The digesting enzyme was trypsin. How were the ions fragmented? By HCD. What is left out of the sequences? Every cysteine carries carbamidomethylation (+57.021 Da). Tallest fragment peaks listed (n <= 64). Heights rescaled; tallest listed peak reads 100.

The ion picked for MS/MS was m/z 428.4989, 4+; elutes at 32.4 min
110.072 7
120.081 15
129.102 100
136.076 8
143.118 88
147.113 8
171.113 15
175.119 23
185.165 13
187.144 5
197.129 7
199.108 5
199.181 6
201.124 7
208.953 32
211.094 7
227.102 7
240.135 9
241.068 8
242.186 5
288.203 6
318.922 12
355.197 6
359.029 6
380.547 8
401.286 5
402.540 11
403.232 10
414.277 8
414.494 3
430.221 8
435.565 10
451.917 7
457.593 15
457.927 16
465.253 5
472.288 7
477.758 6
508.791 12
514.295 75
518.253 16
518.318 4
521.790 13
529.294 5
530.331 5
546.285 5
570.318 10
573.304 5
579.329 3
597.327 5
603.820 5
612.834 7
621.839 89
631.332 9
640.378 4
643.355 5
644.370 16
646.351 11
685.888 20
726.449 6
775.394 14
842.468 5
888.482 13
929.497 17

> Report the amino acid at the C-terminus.
R, arginine.

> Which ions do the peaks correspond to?
175.12	y1
403.23	y3
518.25	y4
646.35	y5
775.39	y6
888.48	y7
508.79	y8^2
621.84	y10^2
685.89	y11^2
457.59	y11^3
514.30	y13^3
171.11	b2
612.83	y10-H2O^2
143.12	a2
199.11	int PE-CO
227.10	int PE
242.19	int LK
355.20	int KPE
597.33	int PEKLE
457.93	y11^3 isotope

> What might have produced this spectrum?
GLGLKPEKLEKDLDR [confident]

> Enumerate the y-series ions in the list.
y1, y3, y4, y5, y6, y7, y8, y10, y11 and y13.